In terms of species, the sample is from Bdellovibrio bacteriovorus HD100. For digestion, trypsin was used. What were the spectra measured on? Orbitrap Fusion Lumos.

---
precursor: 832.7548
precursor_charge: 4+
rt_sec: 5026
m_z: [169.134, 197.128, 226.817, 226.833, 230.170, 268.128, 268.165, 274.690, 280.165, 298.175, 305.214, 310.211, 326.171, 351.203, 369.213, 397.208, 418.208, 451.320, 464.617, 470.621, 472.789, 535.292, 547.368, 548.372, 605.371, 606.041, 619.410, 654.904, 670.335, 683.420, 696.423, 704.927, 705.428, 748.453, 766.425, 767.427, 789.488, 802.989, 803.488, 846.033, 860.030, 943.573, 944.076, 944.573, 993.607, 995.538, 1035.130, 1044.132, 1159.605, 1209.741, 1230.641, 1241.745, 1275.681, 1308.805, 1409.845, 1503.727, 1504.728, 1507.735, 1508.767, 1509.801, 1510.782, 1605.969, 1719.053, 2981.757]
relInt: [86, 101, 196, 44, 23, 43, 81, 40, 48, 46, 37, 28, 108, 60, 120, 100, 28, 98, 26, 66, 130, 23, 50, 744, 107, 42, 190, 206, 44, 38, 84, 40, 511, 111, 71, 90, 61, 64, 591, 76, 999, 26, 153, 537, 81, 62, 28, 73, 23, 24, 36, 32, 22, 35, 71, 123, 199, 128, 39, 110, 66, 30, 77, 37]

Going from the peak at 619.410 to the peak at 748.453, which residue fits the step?
That is a gap of 129.043, so it matches glutamate (E) (residue mass 129.043).

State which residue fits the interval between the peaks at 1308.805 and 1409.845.
Difference 101.040, in line with threonine (T) (residue mass 101.048).

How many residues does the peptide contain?
It has 23 residues.

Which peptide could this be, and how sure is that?
[+304.2071]-TEEIK[+304.2071]VTPVIPAVTPSIPVEAPK[+304.2071]
Conf.: 99%
Next best: none close

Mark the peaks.
b10++ (860.030), y2 (548.372), b9++ (803.488), y6 (944.573), b7++ (705.428), b6++ (654.904), y3 (619.410), b12++ (944.076), y6++ (472.789), PAVT internal (369.213), y4 (748.453), PVE internal (326.171), b5++ (605.371), PV internal (197.128), PVEA internal (397.208), y1 (451.320), PV-CO internal (169.134), b7-H2O++ (696.423), b13++ (993.607), PAV internal (268.165), b10 (1719.053), b14++ (1044.132), b7 (1409.845), VTP-H2O internal (280.165), VTP internal (298.175), y2++ (274.690), cleaved tag (305.214), b6 (1308.805), y9 (1241.745), b9 (1605.969), b14-H2O++ (1035.130), y3++ (310.211), b5 (1209.741)

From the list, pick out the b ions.
b5, b6, b7, b9, b10, b12, b13 and b14.